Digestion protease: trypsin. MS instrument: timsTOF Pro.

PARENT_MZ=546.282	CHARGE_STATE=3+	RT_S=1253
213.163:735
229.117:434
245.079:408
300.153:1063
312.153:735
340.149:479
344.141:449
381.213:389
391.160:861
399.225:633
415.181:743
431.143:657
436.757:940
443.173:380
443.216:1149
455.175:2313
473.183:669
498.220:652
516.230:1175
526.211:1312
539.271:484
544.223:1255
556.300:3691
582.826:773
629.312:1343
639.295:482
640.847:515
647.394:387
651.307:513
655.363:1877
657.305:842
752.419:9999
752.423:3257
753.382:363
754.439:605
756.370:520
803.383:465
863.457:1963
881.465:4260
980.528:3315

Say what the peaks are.
881.47: y(7); 556.30: y(4); 980.53: y(8); 752.42: y(6); 455.18: b(4)-H2O; 863.46: y(7)-H2O; 655.36: y(5); 629.31: a(6); 526.21: b(5)-H2O; 544.22: b(5); 516.23: a(5); 443.22: y(3); 300.15: int. IDA; 657.31: b(6); 582.83: y(10)++; 415.18: int. DIDA; 473.18: b(4); 756.37: b(7); 539.27: y(4)-NH3; 639.30: b(6)-H2O; 340.15: b(3)-H2O; 344.14: int. DID; 229.12: int. DI; 245.08: b(2)

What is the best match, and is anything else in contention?
EDIDAIVEPVLMHR
Match probability: 99%

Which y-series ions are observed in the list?
y3, y4, y5, y6, y7, y8 and y10.